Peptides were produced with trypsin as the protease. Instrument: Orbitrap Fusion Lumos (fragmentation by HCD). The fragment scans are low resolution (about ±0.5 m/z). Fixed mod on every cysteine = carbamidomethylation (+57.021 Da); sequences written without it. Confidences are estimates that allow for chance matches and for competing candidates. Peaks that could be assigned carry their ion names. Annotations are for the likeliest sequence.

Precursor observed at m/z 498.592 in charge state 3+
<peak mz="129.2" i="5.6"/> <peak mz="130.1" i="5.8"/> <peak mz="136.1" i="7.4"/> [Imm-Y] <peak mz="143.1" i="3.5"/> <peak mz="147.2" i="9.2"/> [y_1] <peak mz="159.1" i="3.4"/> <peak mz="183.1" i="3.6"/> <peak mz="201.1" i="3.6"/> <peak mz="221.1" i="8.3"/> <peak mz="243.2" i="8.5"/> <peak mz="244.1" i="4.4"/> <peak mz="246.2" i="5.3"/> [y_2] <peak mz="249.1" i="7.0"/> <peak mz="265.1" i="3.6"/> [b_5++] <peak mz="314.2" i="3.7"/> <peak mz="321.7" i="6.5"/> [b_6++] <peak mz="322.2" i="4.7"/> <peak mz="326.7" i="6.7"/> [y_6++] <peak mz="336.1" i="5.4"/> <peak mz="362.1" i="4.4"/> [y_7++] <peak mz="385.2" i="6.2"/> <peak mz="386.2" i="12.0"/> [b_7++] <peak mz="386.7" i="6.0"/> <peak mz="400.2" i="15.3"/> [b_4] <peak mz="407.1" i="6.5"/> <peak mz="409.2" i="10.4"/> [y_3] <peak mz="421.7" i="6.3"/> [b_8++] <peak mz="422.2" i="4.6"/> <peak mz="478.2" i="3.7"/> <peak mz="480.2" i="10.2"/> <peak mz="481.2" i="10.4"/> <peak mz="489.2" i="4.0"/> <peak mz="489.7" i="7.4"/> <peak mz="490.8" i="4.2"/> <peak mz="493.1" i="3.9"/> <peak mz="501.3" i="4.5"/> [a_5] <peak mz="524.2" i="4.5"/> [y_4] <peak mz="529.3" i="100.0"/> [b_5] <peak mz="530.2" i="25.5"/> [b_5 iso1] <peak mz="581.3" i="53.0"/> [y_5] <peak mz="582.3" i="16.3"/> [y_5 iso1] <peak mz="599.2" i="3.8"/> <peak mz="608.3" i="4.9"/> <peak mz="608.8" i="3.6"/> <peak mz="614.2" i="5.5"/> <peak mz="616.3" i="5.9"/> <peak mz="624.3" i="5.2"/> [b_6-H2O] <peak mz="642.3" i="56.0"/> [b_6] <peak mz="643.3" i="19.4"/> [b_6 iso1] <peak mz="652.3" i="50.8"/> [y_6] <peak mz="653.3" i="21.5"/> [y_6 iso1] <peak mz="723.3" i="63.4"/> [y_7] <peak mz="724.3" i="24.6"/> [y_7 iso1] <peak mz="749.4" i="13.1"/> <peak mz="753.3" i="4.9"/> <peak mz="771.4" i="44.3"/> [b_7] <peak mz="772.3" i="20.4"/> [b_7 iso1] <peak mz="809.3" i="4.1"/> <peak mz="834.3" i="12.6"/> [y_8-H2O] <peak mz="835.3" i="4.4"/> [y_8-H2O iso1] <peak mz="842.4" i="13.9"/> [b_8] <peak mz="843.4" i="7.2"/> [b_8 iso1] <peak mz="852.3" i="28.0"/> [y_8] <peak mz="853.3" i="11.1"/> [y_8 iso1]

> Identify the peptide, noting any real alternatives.
* RTAAELEAAGDYVK (very strong, 99%)

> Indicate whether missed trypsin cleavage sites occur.
missed=1; after R1.

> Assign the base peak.
m/z 529.3 is assigned as b_5, that is, the first 5 residues (RTAAE), charge 1+.

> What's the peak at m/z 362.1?
The annotation at m/z 362.1 is y_7++, which stands for the last 7 residues (AAGDYVK), charge 2+.